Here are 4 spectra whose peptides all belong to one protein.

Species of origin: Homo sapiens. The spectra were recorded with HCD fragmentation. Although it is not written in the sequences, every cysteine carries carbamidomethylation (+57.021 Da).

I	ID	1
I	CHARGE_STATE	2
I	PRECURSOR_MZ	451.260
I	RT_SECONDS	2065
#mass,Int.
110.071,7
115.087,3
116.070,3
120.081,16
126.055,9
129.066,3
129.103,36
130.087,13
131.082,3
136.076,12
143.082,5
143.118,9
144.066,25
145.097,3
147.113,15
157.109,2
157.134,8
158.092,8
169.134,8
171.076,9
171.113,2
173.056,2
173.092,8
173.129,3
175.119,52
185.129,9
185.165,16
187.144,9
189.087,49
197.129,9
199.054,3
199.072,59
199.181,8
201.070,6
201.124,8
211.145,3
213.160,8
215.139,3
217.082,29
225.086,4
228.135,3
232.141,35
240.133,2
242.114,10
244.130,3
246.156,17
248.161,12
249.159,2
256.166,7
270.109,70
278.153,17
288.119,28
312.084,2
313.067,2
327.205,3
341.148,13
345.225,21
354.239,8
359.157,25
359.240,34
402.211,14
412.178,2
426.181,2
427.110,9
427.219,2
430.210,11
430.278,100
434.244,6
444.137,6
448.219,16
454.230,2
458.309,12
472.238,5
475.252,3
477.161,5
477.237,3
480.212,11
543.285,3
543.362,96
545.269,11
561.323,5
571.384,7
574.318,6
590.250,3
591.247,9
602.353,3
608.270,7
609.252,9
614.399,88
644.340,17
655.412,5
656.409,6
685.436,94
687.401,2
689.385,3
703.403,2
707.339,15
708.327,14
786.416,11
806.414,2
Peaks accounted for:
115.087,int(AA-CO)
143.082,int(AA)
145.097,int(TA-CO)
157.109,y1-H2O
157.134,int(AL-CO)
158.092,y1-NH3
173.092,int(TA)
175.119,y1
185.129,int(AL)
189.087,a2
199.072,b2-H2O
217.082,b2
244.130,int(TAA)
246.156,y2
256.166,int(AAL)
270.109,b3-H2O
288.119,b3
327.205,int(AALA)
341.148,b4-H2O
359.157,b4
359.240,y3
430.278,y4
454.230,b5-H2O
472.238,b5
543.362,y5
614.399,y6
685.436,y7
Candidates:
- DTAALALAR (0.99)

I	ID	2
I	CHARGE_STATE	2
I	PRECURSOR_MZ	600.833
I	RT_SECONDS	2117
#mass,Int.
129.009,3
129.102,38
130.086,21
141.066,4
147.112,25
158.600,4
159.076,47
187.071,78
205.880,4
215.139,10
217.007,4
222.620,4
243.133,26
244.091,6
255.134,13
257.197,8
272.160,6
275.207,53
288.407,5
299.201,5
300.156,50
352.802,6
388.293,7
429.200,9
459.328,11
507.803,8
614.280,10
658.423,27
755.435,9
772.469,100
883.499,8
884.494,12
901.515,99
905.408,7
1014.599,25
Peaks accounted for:
129.102,y1-H2O
130.086,y1-NH3
147.112,y1
159.076,a2
187.071,b2
215.139,int(LE-CO)
243.133,int(LE)
257.197,y2-H2O
272.160,a3
275.207,y2
300.156,b3
388.293,y3
429.200,b4
459.328,y4
507.803,y9++
614.280,b6
658.423,y6
755.435,y7-NH3
772.469,y7
883.499,y8-H2O
884.494,y8-NH3
901.515,y8
1014.599,y9
Candidates:
- DALENAQAIKK (0.99)

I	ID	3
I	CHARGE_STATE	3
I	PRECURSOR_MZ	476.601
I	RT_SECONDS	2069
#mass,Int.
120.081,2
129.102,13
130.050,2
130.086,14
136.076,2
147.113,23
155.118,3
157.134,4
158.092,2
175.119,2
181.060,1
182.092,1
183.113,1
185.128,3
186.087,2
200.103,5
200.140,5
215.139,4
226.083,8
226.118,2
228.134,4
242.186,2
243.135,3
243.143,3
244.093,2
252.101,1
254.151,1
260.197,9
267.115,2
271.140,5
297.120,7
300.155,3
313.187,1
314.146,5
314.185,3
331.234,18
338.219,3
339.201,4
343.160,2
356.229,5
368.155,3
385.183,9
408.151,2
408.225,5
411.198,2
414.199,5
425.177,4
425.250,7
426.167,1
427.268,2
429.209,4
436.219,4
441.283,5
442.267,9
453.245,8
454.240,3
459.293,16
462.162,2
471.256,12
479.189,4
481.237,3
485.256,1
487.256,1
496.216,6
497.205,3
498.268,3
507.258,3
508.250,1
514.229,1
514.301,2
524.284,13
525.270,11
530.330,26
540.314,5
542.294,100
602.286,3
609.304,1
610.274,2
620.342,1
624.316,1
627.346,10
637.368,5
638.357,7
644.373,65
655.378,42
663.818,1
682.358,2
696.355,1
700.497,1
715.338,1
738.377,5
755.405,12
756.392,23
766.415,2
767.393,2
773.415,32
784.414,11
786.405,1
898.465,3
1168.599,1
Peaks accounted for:
129.102,y1-H2O
130.086,y1-NH3
147.113,y1
157.134,int(AL-CO)
158.092,int(NA-CO)
185.128,int(AL)
186.087,int(NA)
200.103,int(AQ)
200.140,int(NL-CO)
215.139,int(LE-CO)
226.083,int(EN-H2O)
226.118,b2-NH3
228.134,int(NL)
242.186,y2-H2O
243.135,int(LE)
243.143,b2
244.093,int(EN)
260.197,y2
271.140,int(AQA)
300.155,int(LDA)
313.187,int(QAI)
314.146,int(NAQ)
331.234,y3
338.219,b3-H2O
339.201,b3-NH3
343.160,int(NLD)
356.229,b3
385.183,int(NAQA)
414.199,int(NLDA)
441.283,y4-H2O
442.267,y4-NH3
453.245,b4-H2O
459.293,y4
471.256,b4
485.256,b9++
514.301,a5
524.284,b5-H2O
525.270,b5-NH3
530.330,y5
542.294,b5
627.346,y6-NH3
637.368,b6-H2O
638.357,b6-NH3
644.373,y6
655.378,b6
755.405,y7-H2O
756.392,y7-NH3
766.415,b7-H2O
767.393,b7-NH3
773.415,y7
784.414,b7
898.465,b8
1168.599,b11
Candidates:
- KNLDALENAQAIK (0.99)

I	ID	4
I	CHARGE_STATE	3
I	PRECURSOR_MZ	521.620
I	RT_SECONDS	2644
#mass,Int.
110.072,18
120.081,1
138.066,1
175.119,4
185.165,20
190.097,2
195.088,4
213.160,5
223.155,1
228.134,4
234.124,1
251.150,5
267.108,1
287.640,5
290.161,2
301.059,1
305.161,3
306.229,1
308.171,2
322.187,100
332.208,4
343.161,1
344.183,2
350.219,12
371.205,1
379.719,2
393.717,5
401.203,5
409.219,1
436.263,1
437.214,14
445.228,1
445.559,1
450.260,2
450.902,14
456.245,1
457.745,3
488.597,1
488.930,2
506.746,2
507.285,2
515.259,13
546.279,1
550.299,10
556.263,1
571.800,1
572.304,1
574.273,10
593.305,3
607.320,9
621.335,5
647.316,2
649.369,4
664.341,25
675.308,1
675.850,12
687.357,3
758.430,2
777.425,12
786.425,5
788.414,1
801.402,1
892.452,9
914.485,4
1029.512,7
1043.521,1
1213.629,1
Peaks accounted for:
110.072,immonium H
120.081,immonium F
175.119,y1
185.165,a2
195.088,int(HG)
213.160,b2
223.155,int(LH-CO)
228.134,int(LN)
251.150,int(LH)
267.108,int(EH)
305.161,y2-NH3
308.171,int(LHG)
322.187,y2
332.208,b3-H2O
343.161,int(NLD)
350.219,b3
393.717,b7++
437.214,y3
450.260,b8++
450.902,y11+++
456.245,int(LNLD)
457.745,y7++
488.597,y12+++
488.930,y12+++ isotope
507.285,b9++
550.299,y4
607.320,y10++
621.335,b11++
647.316,y5-NH3
649.369,b6
664.341,y5
675.850,y11++
758.430,a7
777.425,y6
786.425,b7
914.485,y7
1043.521,y8
1213.629,y10
Candidates:
- VLHGLEHLNLDFR (0.99)

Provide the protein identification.
NLR family member X1 (NLRX1, Q86UT6).

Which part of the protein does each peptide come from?
VLHGLEHLNLDFR (240-252), KNLDALENAQAIK (647-659), DALENAQAIKK (650-660), DTAALALAR (849-857).

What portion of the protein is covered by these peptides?
36 of 975 residues covered (4%).